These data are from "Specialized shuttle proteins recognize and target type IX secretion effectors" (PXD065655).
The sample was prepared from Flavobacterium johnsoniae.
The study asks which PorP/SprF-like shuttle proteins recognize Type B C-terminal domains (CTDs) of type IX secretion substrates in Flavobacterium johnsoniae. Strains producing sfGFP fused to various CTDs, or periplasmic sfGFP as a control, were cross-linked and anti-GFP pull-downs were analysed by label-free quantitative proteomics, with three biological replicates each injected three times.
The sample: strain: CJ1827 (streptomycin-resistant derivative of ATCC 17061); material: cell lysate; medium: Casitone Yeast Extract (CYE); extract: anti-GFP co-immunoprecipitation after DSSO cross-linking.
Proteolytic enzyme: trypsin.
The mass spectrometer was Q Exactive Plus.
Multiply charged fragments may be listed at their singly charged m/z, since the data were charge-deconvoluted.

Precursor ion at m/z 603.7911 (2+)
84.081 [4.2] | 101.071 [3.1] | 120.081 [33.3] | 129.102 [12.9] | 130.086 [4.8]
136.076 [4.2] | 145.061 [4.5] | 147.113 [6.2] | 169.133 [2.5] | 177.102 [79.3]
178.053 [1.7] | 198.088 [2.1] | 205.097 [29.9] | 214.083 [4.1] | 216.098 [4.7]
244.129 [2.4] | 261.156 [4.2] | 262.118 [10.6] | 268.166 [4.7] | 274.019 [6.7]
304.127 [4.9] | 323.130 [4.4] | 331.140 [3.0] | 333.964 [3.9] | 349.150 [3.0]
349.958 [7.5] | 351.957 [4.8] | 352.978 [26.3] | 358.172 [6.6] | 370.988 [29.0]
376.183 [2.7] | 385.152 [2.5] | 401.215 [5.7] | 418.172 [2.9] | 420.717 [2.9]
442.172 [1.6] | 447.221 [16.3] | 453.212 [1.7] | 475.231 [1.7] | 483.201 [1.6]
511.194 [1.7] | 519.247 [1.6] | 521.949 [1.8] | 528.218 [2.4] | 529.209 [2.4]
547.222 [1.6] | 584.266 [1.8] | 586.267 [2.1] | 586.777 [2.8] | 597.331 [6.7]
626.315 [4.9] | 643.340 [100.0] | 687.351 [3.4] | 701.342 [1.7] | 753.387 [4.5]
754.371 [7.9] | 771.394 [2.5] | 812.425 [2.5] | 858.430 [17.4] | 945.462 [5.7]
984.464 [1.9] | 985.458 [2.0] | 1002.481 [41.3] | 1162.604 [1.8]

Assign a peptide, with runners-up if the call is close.
GFGSSQPVAS[Formyl]NK, high

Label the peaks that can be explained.
ion	m/z
imm. K-NH3	84.08
imm. Q	101.07
imm. F	120.08
y1-H2O	129.10
y1-NH3	130.09
int(GS)	145.06
y1	147.11
a2	177.10
int(SQ-H2O)	198.09
b2	205.10
int(SQ)	216.10
y2-NH3	244.13
y2	261.16
b3	262.12
int(PVA)	268.17
b4-H2O	331.14
b4	349.15
y3-H2O	358.17
y3	376.18
b5-H2O	418.17
y8-H2O++	420.72
y4	447.22
y6-NH3	626.32
y6	643.34
y7-H2O	753.39
y7-NH3	754.37
y7	771.39
y8	858.43
y9	945.46
y10-NH3	985.46
y10	1002.48

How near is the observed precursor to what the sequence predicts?
The error is 0.0 ppm, given a calculated m/z of 603.7911.

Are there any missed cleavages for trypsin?
None were missed.

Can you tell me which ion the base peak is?
m/z 643.340 is assigned as y6, that is, the last 6 residues (PVASNK), charge 1+.